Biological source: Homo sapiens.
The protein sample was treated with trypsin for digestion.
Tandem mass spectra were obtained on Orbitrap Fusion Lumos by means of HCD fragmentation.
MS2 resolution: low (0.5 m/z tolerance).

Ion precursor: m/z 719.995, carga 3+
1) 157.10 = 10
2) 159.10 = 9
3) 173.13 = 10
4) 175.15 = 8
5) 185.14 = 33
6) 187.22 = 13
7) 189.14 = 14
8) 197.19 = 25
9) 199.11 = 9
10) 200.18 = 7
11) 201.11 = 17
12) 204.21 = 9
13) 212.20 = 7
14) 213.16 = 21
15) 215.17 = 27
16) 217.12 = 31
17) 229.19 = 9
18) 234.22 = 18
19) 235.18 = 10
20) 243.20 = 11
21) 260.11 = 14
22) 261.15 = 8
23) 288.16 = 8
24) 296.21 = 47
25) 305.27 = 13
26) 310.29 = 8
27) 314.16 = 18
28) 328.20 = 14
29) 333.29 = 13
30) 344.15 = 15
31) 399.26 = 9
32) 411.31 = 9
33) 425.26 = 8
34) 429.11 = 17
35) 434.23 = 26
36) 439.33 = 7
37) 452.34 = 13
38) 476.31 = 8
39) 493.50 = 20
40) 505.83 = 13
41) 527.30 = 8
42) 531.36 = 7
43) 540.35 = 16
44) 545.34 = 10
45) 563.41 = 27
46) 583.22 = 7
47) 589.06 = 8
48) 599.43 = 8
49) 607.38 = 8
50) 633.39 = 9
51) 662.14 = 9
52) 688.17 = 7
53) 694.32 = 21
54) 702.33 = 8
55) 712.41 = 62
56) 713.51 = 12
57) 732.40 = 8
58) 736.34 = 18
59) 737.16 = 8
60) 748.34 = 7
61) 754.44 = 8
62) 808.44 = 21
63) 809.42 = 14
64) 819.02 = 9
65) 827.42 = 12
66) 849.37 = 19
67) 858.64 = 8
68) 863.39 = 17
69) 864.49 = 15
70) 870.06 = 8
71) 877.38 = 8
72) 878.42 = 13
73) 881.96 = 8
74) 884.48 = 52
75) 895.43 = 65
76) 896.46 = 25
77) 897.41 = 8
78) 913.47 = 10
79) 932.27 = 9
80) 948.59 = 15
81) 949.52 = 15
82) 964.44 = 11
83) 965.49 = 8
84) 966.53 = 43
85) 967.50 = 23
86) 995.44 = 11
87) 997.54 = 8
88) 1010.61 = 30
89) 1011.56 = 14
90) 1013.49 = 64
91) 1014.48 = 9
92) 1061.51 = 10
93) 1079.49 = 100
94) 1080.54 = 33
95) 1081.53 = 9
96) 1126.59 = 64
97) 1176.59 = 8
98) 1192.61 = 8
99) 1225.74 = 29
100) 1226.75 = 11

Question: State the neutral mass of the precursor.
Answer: Neutral mass = 3 × (m/z − 1.00728) = 2156.963 Da.

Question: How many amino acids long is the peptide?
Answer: 19 residues.

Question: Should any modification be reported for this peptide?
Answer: Negative.

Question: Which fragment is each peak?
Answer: 234.22 [y2 +SK] | 333.29 [y3 +V] | 434.23 [y4 +T] | 563.41 [y5 +E] | 694.32 [y6 +M] | 808.44 [y7 +N] | 895.43 [y8 +S] | 966.53 [y9 +A] | 217.12 [b2 +SE] | 476.31 [b4 +MK] | 607.38 [b5 +M] | 736.34 [b6 +E] | 849.37 [b7 +I] | 425.26 [b7 2+] | 964.44 [b8 +D] | 1192.61 [b10 +DL] | 913.47 [b16 2+] | 545.34 [y5-H2O] | 878.42 [y8-NH3] | 1176.59 [y11-H2O] | 199.11 [b2-H2O] | 997.54 [b18-H2O 2+] | 189.14 [a2] | 540.35 [y10 2+ or b9 2+] | 1079.49 [b9 or y10] | 737.16 [b6 isotope] | 809.42 [y7 isotope] | 896.46 [y8 isotope] | 965.49 [b8 isotope] | 967.50 [y9 isotope]

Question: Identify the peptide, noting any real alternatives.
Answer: SEMKMEIDDLASNMETVSK
Estimated probability: 99%

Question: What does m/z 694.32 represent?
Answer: The signal at m/z 694.32 corresponds to y6, namely the last 6 residues (METVSK), charge 1+.